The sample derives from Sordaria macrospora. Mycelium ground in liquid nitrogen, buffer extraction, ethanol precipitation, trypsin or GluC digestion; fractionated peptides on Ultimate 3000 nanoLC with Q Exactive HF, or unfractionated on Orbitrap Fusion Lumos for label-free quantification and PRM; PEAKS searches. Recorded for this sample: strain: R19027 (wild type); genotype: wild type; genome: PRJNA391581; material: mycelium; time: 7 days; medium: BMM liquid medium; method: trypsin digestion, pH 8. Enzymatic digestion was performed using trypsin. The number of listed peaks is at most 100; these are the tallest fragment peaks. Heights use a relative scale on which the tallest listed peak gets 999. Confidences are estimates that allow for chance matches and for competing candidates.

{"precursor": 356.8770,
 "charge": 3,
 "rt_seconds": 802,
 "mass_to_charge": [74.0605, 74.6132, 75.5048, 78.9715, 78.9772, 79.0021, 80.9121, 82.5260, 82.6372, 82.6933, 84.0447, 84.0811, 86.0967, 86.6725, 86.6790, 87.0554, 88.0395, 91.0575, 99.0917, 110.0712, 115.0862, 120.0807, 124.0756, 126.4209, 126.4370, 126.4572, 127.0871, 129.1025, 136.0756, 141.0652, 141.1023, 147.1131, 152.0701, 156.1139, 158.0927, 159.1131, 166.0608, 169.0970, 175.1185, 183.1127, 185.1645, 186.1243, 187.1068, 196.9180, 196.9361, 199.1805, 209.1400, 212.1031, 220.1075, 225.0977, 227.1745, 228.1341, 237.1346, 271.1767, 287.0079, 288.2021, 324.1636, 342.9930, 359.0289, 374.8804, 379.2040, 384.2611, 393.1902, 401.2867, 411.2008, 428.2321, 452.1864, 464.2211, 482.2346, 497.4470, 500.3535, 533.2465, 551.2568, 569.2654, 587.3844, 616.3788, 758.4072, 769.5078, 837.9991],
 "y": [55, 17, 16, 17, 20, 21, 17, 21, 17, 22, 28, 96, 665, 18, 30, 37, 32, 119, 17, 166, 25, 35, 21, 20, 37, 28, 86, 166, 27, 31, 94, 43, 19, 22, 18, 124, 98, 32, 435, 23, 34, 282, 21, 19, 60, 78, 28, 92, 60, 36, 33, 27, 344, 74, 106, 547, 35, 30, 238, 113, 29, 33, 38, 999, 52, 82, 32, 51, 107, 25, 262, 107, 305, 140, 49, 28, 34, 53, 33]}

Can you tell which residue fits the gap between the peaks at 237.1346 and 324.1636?
The residue matching the gap of 87.0290 is serine (S), residue mass 87.0320.

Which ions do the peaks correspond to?
y1 175.1185
y2 288.2021
y3 401.2867
y4 500.3535
y5 587.3844
b2 237.1346
b3 324.1636
b4 411.2008
b5 482.2346
b6 569.2654
y1-NH3 158.0927
y2-NH3 271.1767
y3-NH3 384.2611
b4-H2O 393.1902
b5-H2O 464.2211
b6-H2O 551.2568
a2 209.1400
internal SV-CO 159.1131
internal SV-H2O 169.0970
internal SV 187.1068
internal IL-CO 199.1805
internal HS 225.0977
internal IL 227.1745
Imm-L/I 86.0967
Imm-H 110.0712

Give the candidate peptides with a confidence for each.
  VHSSASVILR (prob. 0.99)

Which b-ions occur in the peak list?
b2, b3, b4, b5 and b6.

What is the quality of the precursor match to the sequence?
Calculation gives m/z 356.8769, hence an error of +0.4 ppm.

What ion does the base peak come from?
That's y3 at m/z 401.2867, in other words the last 3 residues (ILR), charge 1+.